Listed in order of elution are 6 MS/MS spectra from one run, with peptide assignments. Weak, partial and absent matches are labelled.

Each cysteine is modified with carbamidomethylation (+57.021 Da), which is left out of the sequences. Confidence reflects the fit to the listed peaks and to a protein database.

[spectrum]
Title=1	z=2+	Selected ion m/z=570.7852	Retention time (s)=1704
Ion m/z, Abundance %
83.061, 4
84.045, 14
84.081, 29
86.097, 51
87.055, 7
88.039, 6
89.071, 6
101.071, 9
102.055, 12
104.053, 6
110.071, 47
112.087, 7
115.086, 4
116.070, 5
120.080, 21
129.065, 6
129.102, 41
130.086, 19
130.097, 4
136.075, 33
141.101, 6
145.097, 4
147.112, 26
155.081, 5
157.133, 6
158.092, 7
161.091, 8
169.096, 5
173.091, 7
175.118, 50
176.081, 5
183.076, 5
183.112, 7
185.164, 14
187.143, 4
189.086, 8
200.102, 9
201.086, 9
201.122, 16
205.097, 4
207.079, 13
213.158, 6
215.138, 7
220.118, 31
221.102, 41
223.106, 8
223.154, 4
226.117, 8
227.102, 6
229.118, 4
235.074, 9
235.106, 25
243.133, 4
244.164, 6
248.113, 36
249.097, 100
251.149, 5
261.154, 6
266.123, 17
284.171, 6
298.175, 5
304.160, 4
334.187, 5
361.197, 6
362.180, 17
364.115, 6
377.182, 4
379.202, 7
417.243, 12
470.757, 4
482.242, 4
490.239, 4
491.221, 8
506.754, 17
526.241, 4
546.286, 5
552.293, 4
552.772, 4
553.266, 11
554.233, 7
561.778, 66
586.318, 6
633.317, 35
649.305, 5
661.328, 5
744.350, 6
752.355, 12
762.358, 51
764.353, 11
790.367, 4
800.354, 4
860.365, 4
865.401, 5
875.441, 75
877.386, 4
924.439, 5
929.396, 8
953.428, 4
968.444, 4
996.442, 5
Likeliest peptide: QHLESELER
Confidence: very strong, 99%
PTMs: none | Precursor mass error: -1.1 ppm | Bonds covered: 8 of 8 | Protein match: Kinectin 1 (KTN1, A0A671USX8) | Measured neutral mass: 1139.556 Da | Order taken from the database: none
Assigned peaks:
b(2)-NH3: 249.097
y(7): 875.441
p-H2O++: 561.778
y(6): 762.358
L/I immonium: 86.097
y(1): 175.118
H immonium: 110.071
b(2)-H2O: 248.113
y(5): 633.317
y(8)++: 506.754
b(2): 266.123
b(3)-NH3: 362.180
E-H2O immonium: 84.045
E immonium: 102.055
y(3): 417.243
a(1): 101.071
b(4)-NH3: 491.221
R-NH3 immonium: 112.087
y(1)-NH3: 158.092
int(LE-CO): 215.138
b(3): 379.202
y(6)-H2O: 744.350
b(3)-H2O: 361.197
y(4): 546.286
int(HL): 251.149
int(HL-CO): 223.154
int(LE): 243.133
y(2): 304.160
b(4)-H2O: 490.239

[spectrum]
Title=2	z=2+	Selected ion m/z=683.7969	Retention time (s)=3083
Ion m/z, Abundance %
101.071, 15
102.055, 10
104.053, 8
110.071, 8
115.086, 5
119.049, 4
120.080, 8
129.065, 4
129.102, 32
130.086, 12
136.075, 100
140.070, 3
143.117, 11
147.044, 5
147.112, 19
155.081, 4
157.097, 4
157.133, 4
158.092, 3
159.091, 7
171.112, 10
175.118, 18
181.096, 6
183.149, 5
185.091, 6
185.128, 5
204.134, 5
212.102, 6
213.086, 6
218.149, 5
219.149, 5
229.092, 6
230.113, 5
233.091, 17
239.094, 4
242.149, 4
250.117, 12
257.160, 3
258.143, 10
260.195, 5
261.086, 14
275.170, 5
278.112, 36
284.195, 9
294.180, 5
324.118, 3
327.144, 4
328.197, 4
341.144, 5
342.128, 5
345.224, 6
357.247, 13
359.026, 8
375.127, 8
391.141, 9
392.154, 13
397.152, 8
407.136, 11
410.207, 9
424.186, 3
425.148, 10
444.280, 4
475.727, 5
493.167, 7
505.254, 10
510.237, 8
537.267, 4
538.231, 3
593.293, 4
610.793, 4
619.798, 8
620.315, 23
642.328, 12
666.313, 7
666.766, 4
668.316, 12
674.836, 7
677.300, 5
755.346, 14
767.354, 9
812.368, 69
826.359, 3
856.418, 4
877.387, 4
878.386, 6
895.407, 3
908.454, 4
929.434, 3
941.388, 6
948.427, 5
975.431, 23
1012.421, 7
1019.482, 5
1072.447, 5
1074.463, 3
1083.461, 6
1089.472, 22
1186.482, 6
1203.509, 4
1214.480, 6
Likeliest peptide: YNNYGSYCGLR
Confidence: very strong, 99%
PTMs: only the fixed ones | Precursor mass error: +1.5 ppm | Bonds covered: 9 of 10 | Measured neutral mass: 1365.579 Da | Order taken from the database: G9-L10
Assigned peaks:
Y immonium: 136.075
y(7): 812.368
b(2): 278.112
y(8): 975.431
y(9): 1089.472
y(1): 175.118
y(6): 755.346
b(2)-NH3: 261.086
b(3): 392.154
y(5): 668.316
a(2): 250.117
int(GL-CO): 143.117
int(GL): 171.112
y(4): 505.254
b(3)-NH3: 375.127
int(NN): 229.092
y(3): 345.224
y(10)-NH3: 1186.482
y(9)-NH3: 1072.447
y(10): 1203.509
y(3)-NH3: 328.197
y(1)-NH3: 158.092

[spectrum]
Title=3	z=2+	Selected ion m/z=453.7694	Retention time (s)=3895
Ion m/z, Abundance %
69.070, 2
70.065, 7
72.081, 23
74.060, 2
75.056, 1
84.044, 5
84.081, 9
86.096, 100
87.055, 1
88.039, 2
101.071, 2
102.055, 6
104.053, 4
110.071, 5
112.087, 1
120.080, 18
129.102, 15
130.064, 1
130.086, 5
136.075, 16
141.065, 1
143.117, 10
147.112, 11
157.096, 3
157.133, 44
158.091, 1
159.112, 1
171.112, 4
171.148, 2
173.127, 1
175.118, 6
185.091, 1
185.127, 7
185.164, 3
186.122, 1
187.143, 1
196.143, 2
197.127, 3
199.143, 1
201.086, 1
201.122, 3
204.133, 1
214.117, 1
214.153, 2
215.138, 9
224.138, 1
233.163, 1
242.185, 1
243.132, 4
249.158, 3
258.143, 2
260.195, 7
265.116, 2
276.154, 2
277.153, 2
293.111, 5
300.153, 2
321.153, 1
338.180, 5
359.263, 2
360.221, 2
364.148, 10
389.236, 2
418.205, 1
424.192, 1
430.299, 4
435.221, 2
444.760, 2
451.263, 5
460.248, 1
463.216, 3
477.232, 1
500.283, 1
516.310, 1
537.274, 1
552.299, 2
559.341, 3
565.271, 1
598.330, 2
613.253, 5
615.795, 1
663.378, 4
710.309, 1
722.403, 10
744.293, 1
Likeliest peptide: AIYEAVLK
Confidence: very strong, 99%
PTMs: none | Precursor mass error: +2.2 ppm | Bonds covered: 6 of 7 | Protein match: Xaa-Pro dipeptidase (PEPD, A0A671XC45) | Measured neutral mass: 905.524 Da | Order taken from the database: A1-I2
Assigned peaks:
L/I immonium: 86.096
a(2): 157.133
V immonium: 72.081
Y immonium: 136.075
y(1)-H2O: 129.102
y(1): 147.112
y(6): 722.403
int(AV-CO): 143.117
int(YEA): 364.148
K-NH3 immonium: 84.081
b(2): 185.127
y(2): 260.195
E immonium: 102.055
y(1)-NH3: 130.086
E-H2O immonium: 84.044
int(YE): 293.111
y(4): 430.299
int(AV): 171.112
int(YEAV): 463.216
y(5): 559.341
int(IY-CO): 249.158
int(IY): 277.153
p-H2O++: 444.760
int(EAV): 300.153
int(YE-CO): 265.116
y(3): 359.263
b(4): 477.232
y(2)-H2O: 242.185
int(EA): 201.086

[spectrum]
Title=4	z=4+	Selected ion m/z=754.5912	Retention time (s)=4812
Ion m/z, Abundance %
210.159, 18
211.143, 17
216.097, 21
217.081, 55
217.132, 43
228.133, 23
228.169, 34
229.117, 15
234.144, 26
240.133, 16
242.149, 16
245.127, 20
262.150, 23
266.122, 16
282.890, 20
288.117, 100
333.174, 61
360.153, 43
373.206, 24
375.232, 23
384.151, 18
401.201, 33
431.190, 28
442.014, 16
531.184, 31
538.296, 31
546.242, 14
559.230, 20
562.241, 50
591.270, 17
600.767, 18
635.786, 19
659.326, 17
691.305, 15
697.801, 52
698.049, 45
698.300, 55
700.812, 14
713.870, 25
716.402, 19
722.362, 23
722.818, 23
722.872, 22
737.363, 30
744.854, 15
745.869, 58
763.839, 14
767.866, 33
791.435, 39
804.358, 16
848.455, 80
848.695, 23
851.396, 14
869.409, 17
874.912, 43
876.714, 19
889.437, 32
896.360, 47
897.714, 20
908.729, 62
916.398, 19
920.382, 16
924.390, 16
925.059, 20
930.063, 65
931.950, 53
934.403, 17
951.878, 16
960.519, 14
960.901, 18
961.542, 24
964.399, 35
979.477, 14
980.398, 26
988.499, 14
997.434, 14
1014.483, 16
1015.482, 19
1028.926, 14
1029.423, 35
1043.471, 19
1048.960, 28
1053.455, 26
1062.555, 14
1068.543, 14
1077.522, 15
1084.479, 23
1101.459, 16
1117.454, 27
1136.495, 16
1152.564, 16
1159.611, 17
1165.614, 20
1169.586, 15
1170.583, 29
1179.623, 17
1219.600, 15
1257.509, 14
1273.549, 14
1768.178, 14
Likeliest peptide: KVPFDASTLHQSDAMAAQHGM(ox)VDGGDGEK
Confidence: weak, 60%
Next best: KVPFDASTLHQSDAM(ox)AAQHGMVDGGDGEK, very weak, 30%
Localization is not certain.
Protein match: Gelsolin (GSN, A0A671U3D8) | Measured neutral mass: 3014.336 Da
Assigned peaks for the first candidate:
y(27)+++: 930.063
y(3): 333.174
y(27)++++ 2nd isotope: 698.300
y(27)++++: 697.801
y(6): 562.241
y(18)++: 896.360
y(27)++++ isotope: 698.049
b(2): 228.169
y(11): 1117.454
y(11)-CH4SO: 1053.455
y(10): 980.398
y(25)+++: 848.695
b(4)-NH3++: 228.133
y(4)-NH3++: 216.097
y(11)++: 559.230
y(26)+++: 897.714
y(10)-CH4SO: 916.398
b(2)-H2O: 210.159
b(2)-NH3: 211.143
y(19)-NH3++: 951.878
y(20)++: 1028.926

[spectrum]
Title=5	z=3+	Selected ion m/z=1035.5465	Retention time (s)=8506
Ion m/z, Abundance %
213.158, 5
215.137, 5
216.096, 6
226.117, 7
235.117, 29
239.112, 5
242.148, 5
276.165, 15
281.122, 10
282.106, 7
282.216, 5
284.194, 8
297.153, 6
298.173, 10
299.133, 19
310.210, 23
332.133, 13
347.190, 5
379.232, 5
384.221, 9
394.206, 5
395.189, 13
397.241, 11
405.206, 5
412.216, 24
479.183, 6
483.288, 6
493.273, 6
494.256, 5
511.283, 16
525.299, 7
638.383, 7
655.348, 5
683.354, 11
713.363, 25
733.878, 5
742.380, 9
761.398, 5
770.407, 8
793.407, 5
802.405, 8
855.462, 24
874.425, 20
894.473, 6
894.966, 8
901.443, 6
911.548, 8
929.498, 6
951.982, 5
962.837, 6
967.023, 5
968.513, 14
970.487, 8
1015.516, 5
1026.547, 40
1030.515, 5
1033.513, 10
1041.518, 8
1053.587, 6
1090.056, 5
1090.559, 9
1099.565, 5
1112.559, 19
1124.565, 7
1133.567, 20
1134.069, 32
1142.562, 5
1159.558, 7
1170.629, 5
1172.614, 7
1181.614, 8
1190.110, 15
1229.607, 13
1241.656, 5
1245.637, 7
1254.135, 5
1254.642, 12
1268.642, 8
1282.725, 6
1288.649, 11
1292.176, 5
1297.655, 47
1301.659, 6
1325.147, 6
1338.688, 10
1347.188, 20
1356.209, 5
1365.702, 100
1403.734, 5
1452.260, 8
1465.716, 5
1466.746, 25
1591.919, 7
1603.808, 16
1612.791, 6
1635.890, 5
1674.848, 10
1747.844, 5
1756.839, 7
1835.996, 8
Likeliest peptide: NSPLVSQLSLYDIAHTPGVAADLSHIETR
Confidence: strong, 90%
PTMs: none | Precursor mass error: +7.7 ppm | Bonds covered: 24 of 28 | Protein match: Malate dehydrogenase (MDH2, A0A671X6Z0) | Measured neutral mass: 3103.618 Da | Order taken from the database: N1-S2, G18-V19, H25-I26, T28-R29
Assigned peaks:
y(13): 1365.702
y(24)++: 1297.655
y(21)++ isotope: 1134.069
y(14): 1466.746
y(7): 855.462
b(4): 412.216
int(PLV): 310.210
y(25)++: 1347.188
y(21)++: 1133.567
b(3): 299.133
y(10): 1112.559
b(5): 511.283
y(15): 1603.808
y(2): 276.165
y(22)++: 1190.110
y(27)+++: 968.513
b(4)-NH3: 395.189
y(23)++ isotope: 1254.642
y(24)-H2O++: 1288.649
y(13)++: 683.354
int(SPLV): 397.241
b(3)-H2O: 281.122
y(19)++: 1033.513
y(16): 1674.848
int(SPL): 298.173
y(25)-NH3++: 1338.688
y(6): 742.380
a(4): 384.221
y(20)++ isotope: 1090.559
y(27)++: 1452.260
y(8): 970.487
y(9): 1041.518
y(12): 1268.642
y(15)++: 802.405
y(23)-NH3++: 1245.637
b(3)-NH3: 282.106
y(21)-H2O++: 1124.565
int(PLVSQ): 525.299
int(PLVSQL): 638.383
a(5): 483.288
int(SQ): 216.096
y(17)++: 894.473
b(5)-H2O: 493.273
y(3): 405.206
int(QL): 242.148
b(5)-NH3: 494.256
y(26)++: 1403.734
int(HT): 239.112
int(LV): 213.158
y(18)++: 951.982
y(20)++: 1090.056
y(23)++: 1254.135
b(4)-H2O: 394.206
y(14)++: 733.878
y(15)-H2O++: 793.407
y(5): 655.348

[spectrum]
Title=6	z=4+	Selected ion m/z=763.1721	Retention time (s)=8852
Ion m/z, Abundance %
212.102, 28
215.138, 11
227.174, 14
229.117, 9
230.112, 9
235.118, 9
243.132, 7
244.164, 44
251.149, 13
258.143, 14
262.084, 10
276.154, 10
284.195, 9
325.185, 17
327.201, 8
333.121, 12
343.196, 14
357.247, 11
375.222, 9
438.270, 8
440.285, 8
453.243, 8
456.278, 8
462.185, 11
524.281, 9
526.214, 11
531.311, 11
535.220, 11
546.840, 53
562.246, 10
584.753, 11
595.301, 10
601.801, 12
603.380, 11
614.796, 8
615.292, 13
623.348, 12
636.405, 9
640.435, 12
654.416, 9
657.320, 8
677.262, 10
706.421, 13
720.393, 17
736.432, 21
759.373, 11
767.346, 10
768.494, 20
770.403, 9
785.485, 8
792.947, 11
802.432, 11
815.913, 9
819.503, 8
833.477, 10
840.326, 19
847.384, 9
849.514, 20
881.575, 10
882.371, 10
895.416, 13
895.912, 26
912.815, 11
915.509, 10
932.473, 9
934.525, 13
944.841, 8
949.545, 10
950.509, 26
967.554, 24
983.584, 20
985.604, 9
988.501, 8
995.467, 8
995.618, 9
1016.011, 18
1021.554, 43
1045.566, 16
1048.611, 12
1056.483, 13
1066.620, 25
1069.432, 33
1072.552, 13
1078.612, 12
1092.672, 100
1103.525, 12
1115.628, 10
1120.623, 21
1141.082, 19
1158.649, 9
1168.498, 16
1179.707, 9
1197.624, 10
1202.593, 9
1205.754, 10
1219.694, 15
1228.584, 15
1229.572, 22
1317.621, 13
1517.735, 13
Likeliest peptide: TVLGTAILHLTAVEISLDVDADRDGVVEK
Confidence: strong, 90%
PTMs: none | Precursor mass error: +8.2 ppm | Bonds covered: 16 of 28 | Protein match: protein-arginine deiminase (PADI1, A0A671YIK1) | Measured neutral mass: 3048.659 Da | Order taken from the database: T1-V2, G4-I7, T11-E14, S16-L17, A21-D22, R23-D24, G25-V26, E28-K29
Assigned peaks:
y(27)+++: 950.509
y(21)++: 1141.082
y(19)++: 1016.011
y(2)-H2O: 258.143
y(20)++: 1072.552
y(12): 1317.621
y(14): 1517.735
y(10): 1103.525
y(11)++: 601.801
y(14)++: 759.373
y(5): 531.311
y(7): 802.432
y(26)+++: 912.815
y(2): 276.154
b(18)-H2O++: 915.509
y(22)++: 1197.624
y(3): 375.222
y(15)++: 815.913
y(11): 1202.593
y(4)-H2O: 456.278
y(9): 988.501

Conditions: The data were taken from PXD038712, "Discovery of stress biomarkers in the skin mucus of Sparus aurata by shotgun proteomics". Organism(s): Sparus aurata. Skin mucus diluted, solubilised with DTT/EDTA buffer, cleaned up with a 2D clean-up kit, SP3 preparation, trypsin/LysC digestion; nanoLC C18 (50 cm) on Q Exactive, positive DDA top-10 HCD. Recorded for this sample: material: skin mucus; treatment: hypoxia. Digested with trypsin. Spectrometer: Q Exactive.